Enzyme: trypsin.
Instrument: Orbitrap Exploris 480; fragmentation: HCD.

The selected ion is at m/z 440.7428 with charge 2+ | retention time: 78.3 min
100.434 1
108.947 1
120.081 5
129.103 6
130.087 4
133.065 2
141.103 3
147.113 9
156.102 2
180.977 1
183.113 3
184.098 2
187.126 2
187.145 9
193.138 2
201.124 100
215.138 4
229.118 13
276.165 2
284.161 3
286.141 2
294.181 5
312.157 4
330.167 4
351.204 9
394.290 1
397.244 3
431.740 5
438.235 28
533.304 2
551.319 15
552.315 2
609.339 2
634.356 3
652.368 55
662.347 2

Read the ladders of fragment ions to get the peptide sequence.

At charge 2+, a precursor m/z of 440.7428 gives a neutral mass of 879.471 Da.

The y series goes from the C-terminus, and its starting value is water plus a proton (19.018):
y1 147.113: +128.095 = K
y2 294.181: +147.068 = F
y3 351.204: +57.023 = G
y4 438.235: +87.031 = S
y5 551.319: +113.084 = L/I
y6 652.368: +101.049 = T
How far from the last y ion to MH+? 228.11 = possibly D + L/I, or E + V, or M + P

b-ion ladder, read starting at the N-terminus, from a single proton (1.007):
b2 229.118: +228.111 = possibly D + L/I, or E + V, or M + P
b3 330.167: +101.049 = T

These singly charged ions give only part of the sequence: [228.111 Da]TLSGFK. L = Leu or Ile.

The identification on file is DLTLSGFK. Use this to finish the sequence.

DL weighs 228.111, for the gap of 228.111.
Total: 879.470 Da calculated, 879.471 Da from the precursor.

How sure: 0.99
Peak identities: y1 (147.113), y2 (294.181), y3 (351.204), y4 (438.235), y5 (551.319), y5²⁺ (276.165), y6 (652.368), b2 (229.118), b3 (330.167), y1-H2O (129.103), y1-NH3 (130.087), y5-H2O (533.304), y6-H2O (634.356), b3-H2O (312.157), a2 (201.124), p-H2O²⁺ (431.740), int(LT-CO) (187.145), int(LT) (215.138), immonium F (120.081)